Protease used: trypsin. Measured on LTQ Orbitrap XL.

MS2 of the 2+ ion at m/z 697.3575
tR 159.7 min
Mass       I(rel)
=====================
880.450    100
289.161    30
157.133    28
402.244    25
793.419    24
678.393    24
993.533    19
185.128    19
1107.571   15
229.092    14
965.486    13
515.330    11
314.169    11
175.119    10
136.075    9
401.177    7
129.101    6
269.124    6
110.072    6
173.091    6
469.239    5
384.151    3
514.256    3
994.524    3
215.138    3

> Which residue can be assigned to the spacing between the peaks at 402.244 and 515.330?
The gap is 113.086, which matches leucine or isoleucine (L/I), residue mass 113.084.

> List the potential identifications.
ATNNLSDYILGGR (almost certain, 99%)

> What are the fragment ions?
136.08 -> Imm-Y, 173.09 -> b2+, 175.12 -> y1+, 229.09 -> int. NN, 269.12 -> b3-H2O+, 289.16 -> y3+, 384.15 -> b4-NH3+, 401.18 -> b4+, 402.24 -> y4+, 514.26 -> b5+, 515.33 -> y5+, 678.39 -> y6+, 793.42 -> y7+, 880.45 -> y8+, 993.53 -> y9+, 1107.57 -> y10+

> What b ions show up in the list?
b2, b4 and b5.